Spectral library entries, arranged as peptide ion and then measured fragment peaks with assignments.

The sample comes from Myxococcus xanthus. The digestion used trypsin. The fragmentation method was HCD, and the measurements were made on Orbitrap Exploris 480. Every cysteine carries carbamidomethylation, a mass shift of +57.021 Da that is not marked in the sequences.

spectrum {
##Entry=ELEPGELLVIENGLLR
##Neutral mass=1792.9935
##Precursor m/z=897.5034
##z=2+
256.13 = 116
256.17 = 206
269.07 = 97
282.18 = 95
284.12 = 585 (int EPG)
286.18 = 105
302.15 = 158
311.17 = 282
312.16 = 145
314.21 = 210
329.18 = 112
341.14 = 144
346.21 = 236
397.21 = 303 (int LEPG)
413.27 = 91
424.26 = 161
459.27 = 128
482.30 = 129
496.28 = 105
508.24 = 150 (b5-H2O)
510.29 = 308 (int PGELL)
529.27 = 81
530.33 = 127
531.33 = 159
572.35 = 210 (y5)
609.36 = 140 (int PGELLV)
621.32 = 114
626.31 = 131
631.27 = 108
701.39 = 501 (y6)
711.92 = 999 (y13++)
750.36 = 114 (b7-H2O)
769.35 = 139
770.35 = 188
775.92 = 140
776.43 = 134 (y14++)
784.44 = 670
805.39 = 134
814.48 = 649 (y7)
816.46 = 117
835.05 = 290
835.38 = 552
835.72 = 613
853.46 = 124
866.14 = 112
874.47 = 249
879.47 = 281
884.36 = 235
887.93 = 133
888.47 = 161
895.41 = 131
913.55 = 854 (y8)
928.54 = 132
947.45 = 182
980.52 = 119 (b9)
1004.51 = 163
1008.53 = 208
1010.52 = 138
1012.47 = 247
1016.52 = 175
1021.54 = 183
1026.64 = 722 (y9)
1096.49 = 132
1139.71 = 498 (y10)
1144.62 = 347
1145.61 = 152
1154.02 = 816
1203.57 = 166
1204.53 = 121
1207.64 = 138
1325.78 = 190 (y12)
1371.75 = 221
1379.70 = 185
1422.83 = 869 (y13)
1474.68 = 130
1550.77 = 189
1567.87 = 173
1676.77 = 138
}
Estimated confidence: confident, 99%

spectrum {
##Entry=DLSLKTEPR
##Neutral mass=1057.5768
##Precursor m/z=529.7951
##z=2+
254.16 = 14 (y2-H2O)
255.14 = 94 (y2-NH3)
256.63 = 21
257.14 = 31
260.20 = 23
267.18 = 25
270.18 = 27
272.13 = 21
272.17 = 999 (y2)
273.13 = 35
285.14 = 29
285.19 = 41
286.14 = 39
288.16 = 39 (a3)
288.20 = 18
298.14 = 241 (b3-H2O)
298.18 = 15
301.13 = 49
304.16 = 14
307.17 = 21 (y5-NH3++)
315.17 = 22
315.68 = 113 (y5++)
316.15 = 279 (b3)
317.16 = 48
327.17 = 23
329.22 = 18 (int SLK)
335.67 = 22
341.18 = 19 (int KTE-H2O)
345.18 = 90
359.19 = 122 (int KTE)
360.23 = 16
372.22 = 93 (y6++)
374.22 = 15
375.20 = 30
383.23 = 15
385.21 = 33 (b7-H2O++)
397.21 = 15
400.22 = 17
401.22 = 43 (y3)
406.74 = 45 (y7-H2O++)
411.22 = 85 (b4-H2O)
412.23 = 14
415.74 = 456 (y7++)
417.20 = 17
429.23 = 23 (b4)
430.26 = 28
442.28 = 14
446.27 = 25
458.26 = 32
459.29 = 17
463.28 = 25 (y8-H2O++)
472.28 = 207 (y8++)
477.28 = 16
478.78 = 44
484.25 = 14 (y4-H2O)
494.27 = 13
495.28 = 14
496.82 = 18
497.32 = 99
499.30 = 102
502.17 = 14
502.26 = 421 (y4)
511.31 = 31
512.29 = 69
520.30 = 32
520.80 = 155
521.29 = 122 (p-NH3++)
521.78 = 33
559.31 = 42
560.33 = 35
569.28 = 68
600.35 = 175
613.33 = 17 (y5-NH3)
622.35 = 18
628.33 = 16
630.22 = 17
630.36 = 489 (y5)
640.36 = 20 (b6-H2O)
658.37 = 35 (b6)
659.40 = 42
670.33 = 46
672.41 = 14
673.38 = 23
694.42 = 43
713.43 = 95
714.45 = 38
743.44 = 202 (y6)
751.41 = 24
759.41 = 24
760.39 = 35
769.41 = 78 (b7-H2O)
774.44 = 119
787.42 = 156 (b7)
812.47 = 24 (y7-H2O)
813.45 = 35 (y7-NH3)
824.40 = 18
828.46 = 360
830.47 = 426 (y7)
873.50 = 137
922.50 = 19
}
Estimated confidence: confident, 99%